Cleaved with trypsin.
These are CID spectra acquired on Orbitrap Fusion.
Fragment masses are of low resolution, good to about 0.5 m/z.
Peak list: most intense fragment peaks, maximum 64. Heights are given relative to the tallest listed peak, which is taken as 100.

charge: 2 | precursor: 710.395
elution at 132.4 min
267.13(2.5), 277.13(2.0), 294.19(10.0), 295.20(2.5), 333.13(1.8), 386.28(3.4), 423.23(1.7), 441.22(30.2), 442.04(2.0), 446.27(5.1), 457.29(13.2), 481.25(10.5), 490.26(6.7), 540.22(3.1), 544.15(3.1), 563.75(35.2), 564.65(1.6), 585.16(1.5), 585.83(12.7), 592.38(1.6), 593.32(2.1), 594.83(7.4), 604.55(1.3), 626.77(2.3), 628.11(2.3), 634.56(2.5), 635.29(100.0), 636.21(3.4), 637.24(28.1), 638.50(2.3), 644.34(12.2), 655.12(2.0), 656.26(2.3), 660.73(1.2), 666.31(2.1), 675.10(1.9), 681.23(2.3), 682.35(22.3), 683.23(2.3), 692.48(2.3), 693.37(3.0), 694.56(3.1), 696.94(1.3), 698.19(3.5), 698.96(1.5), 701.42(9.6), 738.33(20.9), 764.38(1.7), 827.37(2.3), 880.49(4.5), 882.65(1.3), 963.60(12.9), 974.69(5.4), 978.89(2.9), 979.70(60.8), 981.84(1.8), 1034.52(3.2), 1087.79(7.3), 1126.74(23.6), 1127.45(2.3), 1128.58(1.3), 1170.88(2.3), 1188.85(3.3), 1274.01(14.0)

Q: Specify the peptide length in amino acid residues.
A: Residues: 11.

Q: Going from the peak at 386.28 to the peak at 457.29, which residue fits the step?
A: Gap 71.01: alanine (A), residue mass 71.04.

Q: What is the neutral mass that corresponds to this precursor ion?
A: The expression (m/z − 1.00728) × 2 evaluates to 1418.775 Da.

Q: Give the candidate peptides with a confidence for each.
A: [+229.1629]-GVAPQPTVFFQ
Reliability: 99%
Alternatives: none in contention

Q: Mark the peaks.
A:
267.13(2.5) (n/a), 277.13(2.0) (n/a), 294.19(10.0) (y2), 295.20(2.5) (n/a), 333.13(1.8) (n/a), 386.28(3.4) (b2), 423.23(1.7) (n/a), 441.22(30.2) (y3), 442.04(2.0) (y3 13C), 446.27(5.1) (n/a), 457.29(13.2) (b3), 481.25(10.5) (n/a), 490.26(6.7) (n/a), 540.22(3.1) (y4), 544.15(3.1) (n/a), 563.75(35.2) (n/a), 564.65(1.6) (n/a), 585.16(1.5) (n/a), 585.83(12.7) (n/a), 592.38(1.6) (n/a), 593.32(2.1) (n/a), 594.83(7.4) (n/a), 604.55(1.3) (n/a), 626.77(2.3) (n/a), 628.11(2.3) (n/a), 634.56(2.5) (n/a), 635.29(100.0) (n/a), 636.21(3.4) (n/a), 637.24(28.1) (n/a), 638.50(2.3) (n/a), 644.34(12.2) (n/a), 655.12(2.0) (n/a), 656.26(2.3) (n/a), 660.73(1.2) (n/a), 666.31(2.1) (n/a), 675.10(1.9) (n/a), 681.23(2.3) (n/a), 682.35(22.3) (b5), 683.23(2.3) (b5 13C), 692.48(2.3) (n/a), 693.37(3.0) (n/a), 694.56(3.1) (n/a), 696.94(1.3) (n/a), 698.19(3.5) (n/a), 698.96(1.5) (n/a), 701.42(9.6) (precursor-H2O^2+), 738.33(20.9) (y6), 764.38(1.7) (n/a), 827.37(2.3) (n/a), 880.49(4.5) (b7), 882.65(1.3) (n/a), 963.60(12.9) (y8), 974.69(5.4) (n/a), 978.89(2.9) (n/a), 979.70(60.8) (b8), 981.84(1.8) (n/a), 1034.52(3.2) (y9), 1087.79(7.3) (n/a), 1126.74(23.6) (b9), 1127.45(2.3) (n/a), 1128.58(1.3) (n/a), 1170.88(2.3) (n/a), 1188.85(3.3) (n/a), 1274.01(14.0) (b10)

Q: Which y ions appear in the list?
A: y2, y3, y4, y6, y8 and y9.

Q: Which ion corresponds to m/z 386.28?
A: Assignment for m/z 386.28: b2, i.e. the first 2 residues (GV), charge 1+.

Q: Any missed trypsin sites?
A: No, none.

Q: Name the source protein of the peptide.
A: BOS complex subunit NCLN (PAPYR_1996, A0ABQ8UQJ0), residues 315 to 325.